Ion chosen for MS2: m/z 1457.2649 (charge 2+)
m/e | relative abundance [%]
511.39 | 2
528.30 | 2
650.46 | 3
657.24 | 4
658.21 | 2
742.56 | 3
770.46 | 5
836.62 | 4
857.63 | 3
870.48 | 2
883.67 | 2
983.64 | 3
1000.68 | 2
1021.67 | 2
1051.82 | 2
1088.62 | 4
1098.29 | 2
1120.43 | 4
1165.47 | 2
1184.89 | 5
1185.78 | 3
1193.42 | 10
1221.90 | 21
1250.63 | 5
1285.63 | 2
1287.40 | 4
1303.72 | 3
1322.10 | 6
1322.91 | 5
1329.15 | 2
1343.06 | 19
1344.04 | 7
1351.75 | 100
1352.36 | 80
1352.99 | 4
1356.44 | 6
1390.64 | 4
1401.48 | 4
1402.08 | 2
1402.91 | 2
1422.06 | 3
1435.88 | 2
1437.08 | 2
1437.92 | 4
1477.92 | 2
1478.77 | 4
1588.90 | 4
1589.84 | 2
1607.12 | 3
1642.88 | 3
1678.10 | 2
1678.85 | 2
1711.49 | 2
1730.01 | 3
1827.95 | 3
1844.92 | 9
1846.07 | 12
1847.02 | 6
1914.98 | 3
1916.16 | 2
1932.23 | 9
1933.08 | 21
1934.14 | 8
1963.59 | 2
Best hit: IVPYGPIEISPAAQGVHYGQSVFE[+57.0215]GLK - 0.30; alternatively IVPYGPIEISPAAQGVHYGQSVFEGLK[+57.0215] - 0.05; alternatively none of these - 0.65
Same sequence; the site is what is uncertain.
Identified fragments (first sequence):
mz,ion
650.46,y5
836.62,y7
1021.67,y9
1051.82,b10-H2O
1184.89,y10
1185.78,y10+i
1402.91,y12-H2O
1477.92,y13
1588.90,y14-NH3
1589.84,y14-NH3+i
1844.92,y17
1846.07,y17+i
1932.23,y18
1933.08,b19-NH3
1934.14,b19-NH3+i

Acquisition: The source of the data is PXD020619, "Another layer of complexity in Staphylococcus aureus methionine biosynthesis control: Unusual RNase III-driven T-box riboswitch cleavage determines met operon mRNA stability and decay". organism=Staphylococcus aureus subsp. aureus str. Newman. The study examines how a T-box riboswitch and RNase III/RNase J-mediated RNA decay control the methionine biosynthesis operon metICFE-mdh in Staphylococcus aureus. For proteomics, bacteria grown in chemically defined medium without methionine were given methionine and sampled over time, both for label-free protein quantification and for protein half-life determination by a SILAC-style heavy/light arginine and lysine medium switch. Recorded for this sample: strain: Newman; material: cells; medium: chemically defined medium without methionine; treatment: methionine addition after methionine deprivation; dose: 10 mM methionine; time: 240 min after methionine addition; method: Orbitrap Elite, label-free. Proteolytic enzyme: trypsin. Fragmented by CID. Fragment m/z values are accurate only to about 0.5.